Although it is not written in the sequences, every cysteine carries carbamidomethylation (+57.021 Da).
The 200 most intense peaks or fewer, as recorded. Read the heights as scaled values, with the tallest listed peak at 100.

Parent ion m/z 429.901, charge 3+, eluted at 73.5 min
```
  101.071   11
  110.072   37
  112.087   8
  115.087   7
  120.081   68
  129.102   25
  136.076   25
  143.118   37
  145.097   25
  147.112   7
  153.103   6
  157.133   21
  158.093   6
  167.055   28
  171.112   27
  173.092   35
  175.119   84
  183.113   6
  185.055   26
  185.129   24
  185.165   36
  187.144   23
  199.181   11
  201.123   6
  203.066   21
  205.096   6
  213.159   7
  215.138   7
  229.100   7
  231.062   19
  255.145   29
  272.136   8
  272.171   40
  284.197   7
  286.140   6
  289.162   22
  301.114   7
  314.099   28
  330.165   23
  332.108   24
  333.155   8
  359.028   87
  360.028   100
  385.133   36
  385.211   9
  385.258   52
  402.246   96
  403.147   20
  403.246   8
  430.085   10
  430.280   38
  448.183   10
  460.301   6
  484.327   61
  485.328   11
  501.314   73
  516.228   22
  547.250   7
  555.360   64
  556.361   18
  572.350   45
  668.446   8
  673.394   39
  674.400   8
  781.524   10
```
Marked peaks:
y1	175.119
y2	289.162
y3	402.246
y4	501.314
y5	572.350
y6	673.394
b2	231.062
b3	332.108
b4	403.147
b5	516.228
y1-NH3	158.093
y2-NH3	272.136
b3-H2O	314.099
b4-H2O	385.133
a2	203.066
int. ALV	284.197
immonium R-NH3	112.087
y3 iso1	403.246
y6 iso1	674.400
Peptide call: DDTALVTAVLNR 99%
PTMs: none
Chemical formula: C54H94N16O20
Calculated monoisotopic mass: 1286.6830 Da
Share of listed intensity explained: 34%
Stretches of unproven order: none

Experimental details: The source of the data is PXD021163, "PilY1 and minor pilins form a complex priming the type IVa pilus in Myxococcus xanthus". organism=Myxococcus xanthus DK 1622. Cells lysed in 2% SLS at 95 °C, reduced (TCEP), alkylated (iodoacetamide), acetone precipitated, trypsin digested, C18 desalted; nanoLC C18 120 min gradient on Q Exactive Plus, data-dependent MS/MS, label-free quantification (iBAQ). Recorded for this sample: strain: DK1622 derivative. Digestion: trypsin.